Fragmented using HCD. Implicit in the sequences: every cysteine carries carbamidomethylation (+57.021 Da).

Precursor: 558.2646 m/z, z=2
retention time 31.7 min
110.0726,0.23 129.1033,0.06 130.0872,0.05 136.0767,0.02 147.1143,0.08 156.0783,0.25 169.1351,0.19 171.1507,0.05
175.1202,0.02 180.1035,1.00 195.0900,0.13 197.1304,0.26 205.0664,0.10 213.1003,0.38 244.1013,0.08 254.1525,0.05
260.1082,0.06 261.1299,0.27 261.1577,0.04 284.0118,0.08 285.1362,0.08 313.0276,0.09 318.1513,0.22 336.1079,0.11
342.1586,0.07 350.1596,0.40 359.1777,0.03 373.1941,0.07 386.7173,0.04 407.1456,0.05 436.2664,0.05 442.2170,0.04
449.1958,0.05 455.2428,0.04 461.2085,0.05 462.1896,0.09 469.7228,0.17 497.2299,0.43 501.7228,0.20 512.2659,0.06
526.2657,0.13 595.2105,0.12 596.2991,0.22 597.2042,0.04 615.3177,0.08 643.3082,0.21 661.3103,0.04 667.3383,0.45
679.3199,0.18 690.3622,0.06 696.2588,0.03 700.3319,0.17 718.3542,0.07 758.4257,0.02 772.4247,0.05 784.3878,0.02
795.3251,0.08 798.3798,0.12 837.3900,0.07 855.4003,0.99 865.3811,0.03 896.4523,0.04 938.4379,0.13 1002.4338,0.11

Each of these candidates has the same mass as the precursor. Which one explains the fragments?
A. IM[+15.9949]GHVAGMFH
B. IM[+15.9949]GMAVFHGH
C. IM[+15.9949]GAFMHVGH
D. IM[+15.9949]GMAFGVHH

Choose B, IM[+15.9949]GMAVFHGH. b and y ions matched in the spectrum: 8 for A, 13 for B, 8 for C and 10 for D.

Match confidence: near certain
What each peak is: 110.0726: immonium H | 156.0783: y1 | 195.0900: y2-H2O | 197.1304: b2-CH4SO | 205.0664: internal M[+15.9949]G | 213.1003: y2 | 254.1525: b3-CH4SO | 260.1082: internal GMA | 261.1299: b2 | 285.1362: internal FH | 318.1513: b3 | 336.1079: internal M[+15.9949]GM | 342.1586: internal FHG | 350.1596: y3 | 359.1777: internal GMAV | 407.1456: internal M[+15.9949]GMA | 449.1958: b4 | 455.2428: internal AVFH | 469.7228: y9-CH4SO^2 | 497.2299: y4 | 501.7228: y9^2 | 526.2657: parent-CH4SO^2 | 596.2991: y5 | 667.3383: y6 | 798.3798: y7 | 855.4003: y8 | 896.4523: b9-CH4SO | 938.4379: y9-CH4SO | 1002.4338: y9